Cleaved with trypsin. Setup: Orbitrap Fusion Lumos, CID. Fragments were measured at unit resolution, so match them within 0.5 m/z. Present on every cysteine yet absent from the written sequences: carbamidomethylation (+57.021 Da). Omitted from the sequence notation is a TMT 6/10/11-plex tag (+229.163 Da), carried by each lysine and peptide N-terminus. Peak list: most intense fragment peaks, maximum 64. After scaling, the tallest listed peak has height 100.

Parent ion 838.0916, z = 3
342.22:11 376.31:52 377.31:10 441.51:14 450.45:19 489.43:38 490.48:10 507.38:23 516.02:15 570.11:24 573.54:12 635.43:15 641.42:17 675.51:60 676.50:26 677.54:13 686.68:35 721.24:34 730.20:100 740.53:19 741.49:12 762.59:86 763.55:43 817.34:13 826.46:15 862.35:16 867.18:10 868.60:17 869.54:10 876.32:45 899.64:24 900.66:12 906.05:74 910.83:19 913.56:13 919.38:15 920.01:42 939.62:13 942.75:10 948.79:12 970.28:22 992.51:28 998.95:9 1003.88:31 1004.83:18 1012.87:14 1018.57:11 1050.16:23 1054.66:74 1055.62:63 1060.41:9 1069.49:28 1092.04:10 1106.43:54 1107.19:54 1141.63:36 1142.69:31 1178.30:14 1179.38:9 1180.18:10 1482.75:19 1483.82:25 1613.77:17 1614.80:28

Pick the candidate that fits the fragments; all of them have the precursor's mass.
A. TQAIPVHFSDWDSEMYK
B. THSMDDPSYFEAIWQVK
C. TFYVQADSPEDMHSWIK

The peptide is TFYVQADSPEDMHSWIK (C). Count the b and y ions that match: 3 for A, 6 for B and 22 for C.

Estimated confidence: very strong, 99%
Annotated peaks: 376.31 is y1, 489.43 is y2, 675.51 is y3, 762.59 is y4, 899.64 is y5, 516.02 is y6 2+, 573.54 is y7 2+, 686.68 is y9 2+, 730.20 is y10 2+, 641.42 is b3, 740.53 is b4, 868.60 is b5, 939.62 is b6, 1054.66 is b7, 1141.63 is b8, 1482.75 is b11, 1613.77 is b12, 876.32 is b13 2+, 919.38 is b14 2+, 1012.87 is b15 2+, 1069.49 is b16 2+, 867.18 is b13-H2O 2+, 450.45 is y5 2+ or a2, 377.31 is y1 M+1, 490.48 is y2 M+1, 676.50 is y3 M+1, 763.55 is y4 M+1, 869.54 is b5 M+1, 900.66 is y5 M+1, 1142.69 is b8 M+1